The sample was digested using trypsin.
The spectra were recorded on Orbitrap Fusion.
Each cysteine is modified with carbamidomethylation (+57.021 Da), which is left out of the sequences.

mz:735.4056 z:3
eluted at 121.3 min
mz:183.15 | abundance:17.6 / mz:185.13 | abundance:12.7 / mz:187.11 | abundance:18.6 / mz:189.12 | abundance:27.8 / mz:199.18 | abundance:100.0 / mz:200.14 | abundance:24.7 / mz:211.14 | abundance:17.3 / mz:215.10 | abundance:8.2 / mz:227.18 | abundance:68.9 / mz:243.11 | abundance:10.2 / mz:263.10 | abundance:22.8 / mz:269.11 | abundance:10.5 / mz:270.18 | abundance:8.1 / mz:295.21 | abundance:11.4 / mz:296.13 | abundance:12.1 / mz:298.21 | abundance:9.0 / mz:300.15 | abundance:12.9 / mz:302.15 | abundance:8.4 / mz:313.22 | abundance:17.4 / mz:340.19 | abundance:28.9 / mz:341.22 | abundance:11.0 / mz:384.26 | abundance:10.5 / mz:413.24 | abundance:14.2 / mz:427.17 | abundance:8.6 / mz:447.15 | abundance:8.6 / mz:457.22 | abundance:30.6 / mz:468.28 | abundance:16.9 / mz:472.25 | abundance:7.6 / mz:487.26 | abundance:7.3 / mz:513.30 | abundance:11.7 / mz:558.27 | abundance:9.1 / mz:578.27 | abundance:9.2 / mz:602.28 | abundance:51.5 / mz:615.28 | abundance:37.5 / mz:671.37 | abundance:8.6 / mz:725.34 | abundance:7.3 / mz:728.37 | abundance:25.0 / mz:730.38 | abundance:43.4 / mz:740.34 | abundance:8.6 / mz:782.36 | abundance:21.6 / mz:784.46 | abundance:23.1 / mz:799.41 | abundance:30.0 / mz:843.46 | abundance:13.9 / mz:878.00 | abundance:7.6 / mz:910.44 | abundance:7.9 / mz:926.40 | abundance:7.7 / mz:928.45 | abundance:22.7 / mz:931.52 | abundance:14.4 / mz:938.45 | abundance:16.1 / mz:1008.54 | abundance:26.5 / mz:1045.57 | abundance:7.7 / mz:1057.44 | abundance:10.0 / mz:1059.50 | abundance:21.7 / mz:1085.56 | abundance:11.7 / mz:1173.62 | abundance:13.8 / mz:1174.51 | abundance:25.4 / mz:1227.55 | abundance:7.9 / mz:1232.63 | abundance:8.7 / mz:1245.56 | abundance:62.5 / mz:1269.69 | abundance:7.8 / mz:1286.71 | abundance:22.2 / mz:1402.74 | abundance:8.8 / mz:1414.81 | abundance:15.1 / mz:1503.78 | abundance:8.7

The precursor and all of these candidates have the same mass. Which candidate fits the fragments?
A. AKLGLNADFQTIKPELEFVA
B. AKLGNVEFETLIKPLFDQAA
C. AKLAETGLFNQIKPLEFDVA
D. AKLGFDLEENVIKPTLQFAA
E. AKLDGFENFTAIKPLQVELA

C, namely AKLAETGLFNQIKPLEFDVA. Match counts for b and y ions: 4 for A, 2 for B, 13 for C, 2 for D and 2 for E.

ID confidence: 99%
Identified fragments: y2 at 189.12 | b2 at 200.14 | b3-H2O at 295.21 | b3 at 313.22 | int. PLE at 340.19 | b4 at 384.26 | int. KPLE at 468.28 | int. PLEF at 487.26 | b5 at 513.30 | int. PLEFD at 602.28 | b7 at 671.37 | b8 at 784.46 | b9 at 931.52 | b18²⁺ at 1008.54 | b10 at 1045.57 | b11 at 1173.62 | b12-NH3 at 1269.69 | b12 at 1286.71 | y12-H2O at 1402.74 | b13 at 1414.81
Probable second peptide in the scan: LLADMEALGTHMGL (2+), giving b2 at 227.18 | b3 at 298.21 | b4 at 413.24 | y4 at 457.22 | y5 at 558.27 | y7 at 728.37 | y8 at 799.41 | y9 at 928.45 | y10 at 1059.50 | y12 at 1245.56